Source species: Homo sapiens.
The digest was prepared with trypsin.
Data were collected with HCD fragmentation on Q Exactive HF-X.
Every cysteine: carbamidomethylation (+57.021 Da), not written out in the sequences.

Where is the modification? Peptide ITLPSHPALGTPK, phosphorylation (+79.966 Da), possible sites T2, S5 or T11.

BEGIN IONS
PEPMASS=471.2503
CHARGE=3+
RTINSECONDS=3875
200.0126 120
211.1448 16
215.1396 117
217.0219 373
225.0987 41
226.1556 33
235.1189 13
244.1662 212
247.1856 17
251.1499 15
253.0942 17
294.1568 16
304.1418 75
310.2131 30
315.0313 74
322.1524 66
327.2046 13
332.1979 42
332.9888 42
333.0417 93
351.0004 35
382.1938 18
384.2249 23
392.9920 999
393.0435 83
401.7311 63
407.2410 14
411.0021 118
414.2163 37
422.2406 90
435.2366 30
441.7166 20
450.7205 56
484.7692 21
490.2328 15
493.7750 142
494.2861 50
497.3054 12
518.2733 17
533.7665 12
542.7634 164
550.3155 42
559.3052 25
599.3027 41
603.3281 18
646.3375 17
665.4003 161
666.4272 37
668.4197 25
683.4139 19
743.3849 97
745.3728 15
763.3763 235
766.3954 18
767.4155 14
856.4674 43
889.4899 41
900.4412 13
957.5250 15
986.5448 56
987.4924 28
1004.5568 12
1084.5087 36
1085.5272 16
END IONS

What is seen for y(8)^2 at 450.7205, b(10)^2 at 494.2861 and y(7) at 763.3763 fits T11 and does not fit S5. T11, not T2, is consistent with b(2) at 215.1396, y(10)^2 at 542.7634 and y(7) at 763.3763. T11 is the site: ITLPSHPALGT[Phospho]PK.

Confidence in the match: 0.99
Peak annotations: 215.1396 [b(2)]; 226.1556 [y(2)-18]; 244.1662 [y(2)]; 304.1418 [int PSH-18]; 310.2131 [b(3)-18]; 322.1524 [int PSH]; 327.2046 [y(3)-98]; 382.1938 [y(7)^2]; 384.2249 [y(4)-98]; 401.7311 [y(8)-98^2]; 435.2366 [int LPSH]; 441.7166 [y(8)-18^2]; 450.7205 [y(8)^2]; 493.7750 [y(10)-98^2]; 494.2861 [b(10)^2]; 497.3054 [y(5)-98]; 542.7634 [y(10)^2]; 550.3155 [y(11)-98^2]; 599.3027 [y(11)^2]; 603.3281 [int PSHPAL]; 665.4003 [y(7)-98]; 745.3728 [y(7)-18]; 763.3763 [y(7)]; 889.4899 [y(9)-98]; 900.4412 [y(8)]; 986.5448 [y(10)-98]; 1084.5087 [y(10)]